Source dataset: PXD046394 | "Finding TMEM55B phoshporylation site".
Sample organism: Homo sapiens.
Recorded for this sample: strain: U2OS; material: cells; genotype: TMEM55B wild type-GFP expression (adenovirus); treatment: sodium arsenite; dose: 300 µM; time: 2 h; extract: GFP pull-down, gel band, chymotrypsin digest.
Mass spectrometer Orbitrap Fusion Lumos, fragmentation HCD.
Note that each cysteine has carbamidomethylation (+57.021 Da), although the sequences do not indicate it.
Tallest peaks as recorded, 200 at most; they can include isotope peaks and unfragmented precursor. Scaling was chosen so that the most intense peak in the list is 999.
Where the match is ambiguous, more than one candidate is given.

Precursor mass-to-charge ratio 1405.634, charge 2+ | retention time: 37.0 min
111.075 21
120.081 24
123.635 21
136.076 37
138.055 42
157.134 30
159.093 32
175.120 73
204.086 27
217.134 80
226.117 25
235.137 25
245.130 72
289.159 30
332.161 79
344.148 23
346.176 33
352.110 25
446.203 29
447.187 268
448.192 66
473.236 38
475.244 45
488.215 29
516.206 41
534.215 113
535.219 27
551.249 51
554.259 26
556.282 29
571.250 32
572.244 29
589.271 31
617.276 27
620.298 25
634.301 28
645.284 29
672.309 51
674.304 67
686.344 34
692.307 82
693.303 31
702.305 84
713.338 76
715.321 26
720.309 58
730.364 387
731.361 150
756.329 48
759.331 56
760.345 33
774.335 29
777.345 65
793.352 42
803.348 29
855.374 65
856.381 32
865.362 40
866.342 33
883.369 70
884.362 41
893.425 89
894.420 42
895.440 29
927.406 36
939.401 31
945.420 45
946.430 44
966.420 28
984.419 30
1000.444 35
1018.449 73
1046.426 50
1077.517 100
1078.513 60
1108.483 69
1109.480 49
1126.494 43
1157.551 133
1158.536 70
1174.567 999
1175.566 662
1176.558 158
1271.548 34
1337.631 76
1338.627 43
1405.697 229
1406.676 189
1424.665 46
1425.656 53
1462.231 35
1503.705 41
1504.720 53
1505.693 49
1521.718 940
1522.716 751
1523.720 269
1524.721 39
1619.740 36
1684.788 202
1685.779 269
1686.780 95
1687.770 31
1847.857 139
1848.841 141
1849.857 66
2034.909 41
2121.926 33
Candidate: AATPFSDSWYYPSYPPSYPGTWNR (99%)
Mods: none
Chemical formula: C134H172N30O38
Matched intensity: 70%
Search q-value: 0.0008
Protein: Store-operated calcium entry-associated regulatory factor (SARAF, Q96BY9)
Location: 282-305
Precursor neutral mass: 2809.253 Da
Order taken from the database: A1-S8, P16-S17, P19-T21
Annotation: y1 (175.120) | y2 (289.159) | y3 (475.244) | y6 (730.364) | y7 (893.425) | y9 (1077.517) | y10 (1174.567) | y11 (1337.631) | y12 (1424.665) | y13 (1521.718) | y14 (1684.788) | y15 (1847.857) | b8 (777.345) | b10 (1126.494) | y6-NH3 (713.338) | y10-NH3 (1157.551) | y13-H2O (1503.705) | b3-H2O (226.117) | b7-H2O (672.309) | b8-H2O (759.331) | b9-H2O (945.420) | b10-H2O (1108.483) | b11-H2O (1271.548) | internal PF-CO (217.134) | internal PF (245.130) | internal PFS (332.161) | internal TPF (346.176) | internal PFSD (447.187) | imm. F (120.081) | imm. Y (136.076) | imm. W (159.093) | internal PFSD M+1 (448.192) | y6 M+1 (731.361) | y7 M+1 (894.420) | b9-H2O M+1 (946.430) | y9 M+1 (1078.513) | b10-H2O M+1 (1109.480) | y10 M+1 (1175.566) | y11 M+1 (1338.627) | y13-H2O M+1 (1504.720) | y13 M+1 (1522.716) | y13 M+2 (1523.720) | y13 M+3 (1524.721) | y14 M+1 (1685.779) | y14 M+2 (1686.780) | y14 M+3 (1687.770)